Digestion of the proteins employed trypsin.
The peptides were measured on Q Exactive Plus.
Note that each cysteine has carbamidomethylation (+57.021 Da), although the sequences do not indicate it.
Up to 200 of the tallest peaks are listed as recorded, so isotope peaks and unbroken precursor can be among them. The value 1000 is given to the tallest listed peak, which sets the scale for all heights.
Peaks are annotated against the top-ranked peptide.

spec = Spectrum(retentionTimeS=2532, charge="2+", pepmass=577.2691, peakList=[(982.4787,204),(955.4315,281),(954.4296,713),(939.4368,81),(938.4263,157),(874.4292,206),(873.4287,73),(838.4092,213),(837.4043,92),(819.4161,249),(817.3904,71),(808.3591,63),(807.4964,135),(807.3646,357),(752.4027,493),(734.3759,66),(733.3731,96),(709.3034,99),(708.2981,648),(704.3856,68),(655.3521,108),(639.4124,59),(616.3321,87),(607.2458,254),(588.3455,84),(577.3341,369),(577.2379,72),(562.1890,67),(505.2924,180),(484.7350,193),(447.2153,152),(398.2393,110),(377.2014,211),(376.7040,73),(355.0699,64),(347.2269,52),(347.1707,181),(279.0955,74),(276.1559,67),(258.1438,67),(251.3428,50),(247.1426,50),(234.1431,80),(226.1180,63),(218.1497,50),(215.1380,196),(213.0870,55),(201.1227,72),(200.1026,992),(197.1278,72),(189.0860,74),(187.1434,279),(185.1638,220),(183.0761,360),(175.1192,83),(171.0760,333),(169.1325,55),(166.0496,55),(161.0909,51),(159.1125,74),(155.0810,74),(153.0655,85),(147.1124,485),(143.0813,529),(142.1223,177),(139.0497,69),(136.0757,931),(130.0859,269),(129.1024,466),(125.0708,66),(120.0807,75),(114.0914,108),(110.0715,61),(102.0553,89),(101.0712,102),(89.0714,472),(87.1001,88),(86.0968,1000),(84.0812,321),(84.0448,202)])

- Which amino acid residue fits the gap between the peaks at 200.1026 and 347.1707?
  Gap: 147.0681 | Match: phenylalanine (F) | Residue mass: 147.0684

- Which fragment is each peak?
  147.1124 → y1 +K
447.2153 → y4 +GQD
607.2458 → y5 +C
708.2981 → y6 +T
807.3646 → y7 +V
954.4296 → y8 +F
200.1026 → b2 +AQ
347.1707 → b3 +F
129.1024 → y1-H2O
130.0859 → y1-NH3
183.0761 → b2-NH3
84.0448 → imm. Q-NH3
84.0812 → imm. K-NH3
101.0712 → imm. Q
120.0807 → imm. F
709.3034 → y6 13C
955.4315 → y8 13C

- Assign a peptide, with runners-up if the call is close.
  AQFVTCGQDK
Chance of being right: 99%